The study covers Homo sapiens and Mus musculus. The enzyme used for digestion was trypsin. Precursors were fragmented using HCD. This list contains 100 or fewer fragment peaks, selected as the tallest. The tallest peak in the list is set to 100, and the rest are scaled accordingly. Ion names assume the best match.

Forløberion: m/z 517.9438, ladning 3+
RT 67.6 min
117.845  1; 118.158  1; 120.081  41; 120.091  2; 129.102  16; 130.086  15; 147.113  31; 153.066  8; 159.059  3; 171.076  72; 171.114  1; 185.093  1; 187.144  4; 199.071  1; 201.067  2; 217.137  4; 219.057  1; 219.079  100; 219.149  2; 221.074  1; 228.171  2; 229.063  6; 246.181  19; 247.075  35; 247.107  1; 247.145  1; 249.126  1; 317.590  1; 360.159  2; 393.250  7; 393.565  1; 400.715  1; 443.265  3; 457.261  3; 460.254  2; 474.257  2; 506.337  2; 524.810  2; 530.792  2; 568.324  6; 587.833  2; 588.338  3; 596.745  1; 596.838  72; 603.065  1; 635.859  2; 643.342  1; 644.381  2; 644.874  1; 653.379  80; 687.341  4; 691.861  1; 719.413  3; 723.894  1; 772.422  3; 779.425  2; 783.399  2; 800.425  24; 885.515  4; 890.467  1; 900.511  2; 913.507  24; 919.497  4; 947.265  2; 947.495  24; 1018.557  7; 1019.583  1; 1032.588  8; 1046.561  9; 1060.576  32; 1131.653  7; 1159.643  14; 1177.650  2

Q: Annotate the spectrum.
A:
147.113 y1
246.181 y2
393.250 y3
506.337 y4
779.425 y7
524.810 y9 2+
568.324 y10 2+
596.838 y11 2+
653.379 y12 2+
247.075 b2
360.159 b3
129.102 y1-H2O
130.086 y1-NH3
228.171 y2-H2O
587.833 y11-H2O 2+
644.381 y12-H2O 2+
229.063 b2-H2O
219.079 a2
171.114 internal LG
219.149 internal FV-CO
247.145 internal FV
120.081 imm F
588.338 y11-H2O 2+ 13C

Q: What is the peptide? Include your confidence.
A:
1. DMLGSLRDSALFVK (confidence 99%)

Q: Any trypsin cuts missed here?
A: 1 found, after R7.

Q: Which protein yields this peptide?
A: Cdc42 effector protein 4 (CDC42EP4, Q9H3Q1, Homo sapiens), residues 101 to 114 (other genes whose proteins hold it: 1).

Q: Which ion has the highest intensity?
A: The m/z 219.079 peak is a2, meaning the first 2 residues (DM), charge 1+, minus CO.